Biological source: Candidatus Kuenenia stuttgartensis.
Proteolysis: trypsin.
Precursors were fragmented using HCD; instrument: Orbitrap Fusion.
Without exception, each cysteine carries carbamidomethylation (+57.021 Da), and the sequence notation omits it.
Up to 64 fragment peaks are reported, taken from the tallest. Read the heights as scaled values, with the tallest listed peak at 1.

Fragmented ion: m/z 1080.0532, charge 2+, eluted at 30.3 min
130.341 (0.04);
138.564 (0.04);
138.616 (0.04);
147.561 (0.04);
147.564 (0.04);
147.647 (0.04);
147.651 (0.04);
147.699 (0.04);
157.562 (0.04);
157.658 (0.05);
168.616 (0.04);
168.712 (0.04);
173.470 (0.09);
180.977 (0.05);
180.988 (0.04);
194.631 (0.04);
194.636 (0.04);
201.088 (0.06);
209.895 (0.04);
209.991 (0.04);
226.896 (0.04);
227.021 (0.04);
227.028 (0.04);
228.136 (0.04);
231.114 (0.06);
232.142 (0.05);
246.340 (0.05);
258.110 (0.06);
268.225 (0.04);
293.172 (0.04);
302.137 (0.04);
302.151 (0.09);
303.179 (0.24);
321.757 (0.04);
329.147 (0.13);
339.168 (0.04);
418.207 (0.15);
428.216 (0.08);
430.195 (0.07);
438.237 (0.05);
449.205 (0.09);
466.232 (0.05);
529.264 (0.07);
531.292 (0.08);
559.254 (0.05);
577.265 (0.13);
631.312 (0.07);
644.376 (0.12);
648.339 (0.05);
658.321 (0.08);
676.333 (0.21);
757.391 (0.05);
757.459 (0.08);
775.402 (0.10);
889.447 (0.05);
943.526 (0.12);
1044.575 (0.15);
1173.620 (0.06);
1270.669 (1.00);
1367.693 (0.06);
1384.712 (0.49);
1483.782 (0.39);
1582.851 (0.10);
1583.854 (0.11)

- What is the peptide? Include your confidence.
  FTAEQVVNPETGEILLDAGR - 99%

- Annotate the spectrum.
  1270.669 = y12, 1384.712 = y13, 1483.782 = y14, 303.179 = y3, 676.333 = b6, 418.207 = y4, 1044.575 = y10, 577.265 = b5, 329.147 = int AEQ, 943.526 = y9, 644.376 = y6, 1583.854 = y15 13C, 775.402 = b7, 1582.851 = y15, 449.205 = b4, 302.151 = b3-H2O, 658.321 = b6-H2O, 531.292 = y5, 428.216 = int AEQV, 757.459 = y7, 430.195 = int TAEQ, 1173.620 = y11, 258.110 = int EQ, 1367.693 = y13-NH3, 201.088 = int AE, 231.114 = b2-H2O, 559.254 = b5-H2O, 648.339 = a6, 889.447 = b8, 232.142 = y2, 757.391 = b7-H2O, 302.137 = int TAE, 228.136 = int QV